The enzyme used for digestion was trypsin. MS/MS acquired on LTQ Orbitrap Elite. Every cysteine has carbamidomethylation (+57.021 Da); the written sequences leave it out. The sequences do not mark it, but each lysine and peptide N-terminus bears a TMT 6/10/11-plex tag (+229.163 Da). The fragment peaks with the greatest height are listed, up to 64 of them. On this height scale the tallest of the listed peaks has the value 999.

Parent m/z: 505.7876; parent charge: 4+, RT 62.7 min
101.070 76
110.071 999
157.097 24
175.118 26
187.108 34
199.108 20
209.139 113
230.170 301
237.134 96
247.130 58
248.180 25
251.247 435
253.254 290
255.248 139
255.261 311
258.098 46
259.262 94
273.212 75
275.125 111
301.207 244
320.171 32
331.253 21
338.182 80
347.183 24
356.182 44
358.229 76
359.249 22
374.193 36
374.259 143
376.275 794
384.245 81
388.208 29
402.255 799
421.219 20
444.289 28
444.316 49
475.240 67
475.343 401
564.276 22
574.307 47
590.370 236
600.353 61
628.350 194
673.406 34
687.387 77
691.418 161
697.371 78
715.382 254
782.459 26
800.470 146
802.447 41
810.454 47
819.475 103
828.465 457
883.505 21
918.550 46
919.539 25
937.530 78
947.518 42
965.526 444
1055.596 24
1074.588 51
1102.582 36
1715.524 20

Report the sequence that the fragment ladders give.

The precursor, m/z 505.7876 with charge state 4+, has neutral mass 2019.121 Da.

Here is the y series, read from the C-terminus and starting from water plus a proton (19.018):
y1 376.275: +357.257 = K(+229.16)
y2 475.343: +99.068 = V
y3 590.370: +115.027 = D
y4 691.418: +101.048 = T
y5 819.475: +128.057 = Q
y6 918.550: +99.075 = V
y7 1055.596: +137.046 = H
Delta mass, final y ion to intact peptide (MH+): 964.53 = a stretch that the mass alone does not identify

For the b series, read from the N-terminus and start from a proton (1.007):
b1 301.207: +300.200 = A with the terminal +229.16
b2 402.255: +101.048 = T
b4 628.350: +226.095 = a gap consistent with E + P
b5 715.382: +87.032 = S
b6 828.465: +113.083 = L/I
b7 965.526: +137.061 = H
b8 1102.582: +137.056 = H

Combined: AT<226.095>SLHHVQTDVK. These steps give only the mass of each gap. Any L could be I.

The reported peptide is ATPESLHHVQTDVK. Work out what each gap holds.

PE accounts for the 226.095 gap (calc. 226.095).
Calculated mass 2019.115 Da; observed 2019.121 Da.

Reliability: 99%
Peak assignments: 110.071 -> imm. H, 402.255 -> b2, 376.275 -> y1, 828.465 -> b6, 965.526 -> b7, 475.343 -> y2, 230.170 -> cleaved tag, 715.382 -> b5, 301.207 -> b1, 590.370 -> y3, 628.350 -> b4, 691.418 -> y4, 800.470 -> a6, 374.259 -> a2, 209.139 -> internal HV-CO, 275.125 -> internal HH, 819.475 -> y5, 237.134 -> internal HV, 384.245 -> b2-H2O, 338.182 -> internal SLH, 937.530 -> a7, 697.371 -> b5-H2O, 687.387 -> a5, 101.070 -> imm. Q, 273.212 -> a1, 475.240 -> internal SLHH, 600.353 -> a4, 247.130 -> internal HH-CO, 1074.588 -> a8, 810.454 -> b6-H2O, 918.550 -> y6, 947.518 -> b7-H2O, 802.447 -> y5-NH3, 1102.582 -> b8, 374.193 -> internal HHV, 673.406 -> y4-H2O, 320.171 -> internal SLH-H2O, 388.208 -> internal LHH, 1055.596 -> y7, 359.249 -> y1-NH3, 564.276 -> internal PESLH, 199.108 -> internal TP